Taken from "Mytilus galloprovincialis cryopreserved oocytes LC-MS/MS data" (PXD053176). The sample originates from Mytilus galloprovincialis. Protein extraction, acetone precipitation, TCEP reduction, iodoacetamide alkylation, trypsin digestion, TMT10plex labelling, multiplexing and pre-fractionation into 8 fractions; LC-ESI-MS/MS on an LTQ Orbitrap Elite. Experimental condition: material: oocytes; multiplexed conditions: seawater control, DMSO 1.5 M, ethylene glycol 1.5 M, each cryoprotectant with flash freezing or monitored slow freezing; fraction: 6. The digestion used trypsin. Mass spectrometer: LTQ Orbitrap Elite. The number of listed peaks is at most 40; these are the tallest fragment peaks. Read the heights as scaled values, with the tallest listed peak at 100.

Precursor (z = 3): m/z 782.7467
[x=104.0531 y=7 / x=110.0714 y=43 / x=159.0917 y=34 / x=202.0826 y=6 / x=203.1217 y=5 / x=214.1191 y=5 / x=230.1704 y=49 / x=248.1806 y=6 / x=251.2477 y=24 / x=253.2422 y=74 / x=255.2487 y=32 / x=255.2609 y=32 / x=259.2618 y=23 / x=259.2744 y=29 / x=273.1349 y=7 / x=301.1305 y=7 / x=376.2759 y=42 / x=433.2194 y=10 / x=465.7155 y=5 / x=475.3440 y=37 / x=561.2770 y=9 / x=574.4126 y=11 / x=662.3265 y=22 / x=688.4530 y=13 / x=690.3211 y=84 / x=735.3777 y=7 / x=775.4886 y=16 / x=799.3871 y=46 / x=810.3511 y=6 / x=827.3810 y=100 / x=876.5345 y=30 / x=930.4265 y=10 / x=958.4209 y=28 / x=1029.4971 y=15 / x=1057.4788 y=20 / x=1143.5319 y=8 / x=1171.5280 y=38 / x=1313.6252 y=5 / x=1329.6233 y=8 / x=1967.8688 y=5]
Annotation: immonium M 104.0531, immonium H 110.0714, immonium W 159.0917, internal-SN 202.0826, internal-VN 214.1191, cleaved tag 230.1704, internal-NW-CO 273.1349, internal-NW 301.1305, y1 376.2759, b3 433.2194, y2 475.3440, b4 561.2770, y3 574.4126, a5 662.3265, y4 688.4530, b5 690.3211, y5 775.4886, a6 799.3871, b6-NH3 810.3511, b6 827.3810, y6 876.5345, a7 930.4265, b7 958.4209, a8 1029.4971, b8 1057.4788, a9 1143.5319, b9 1171.5280
Peptide: RFEQEHMVNWITSNVVK[TMT6plex] (near certain)
Formula: C102[13C]4H165N28[15N]O29S; Theoretical neutral mass: 2345.2153 Da; Precursor mass error: +1.3 ppm; Neutral mass: 2345.218 Da; Residues whose order the peaks leave open: R1-E3, W10-I11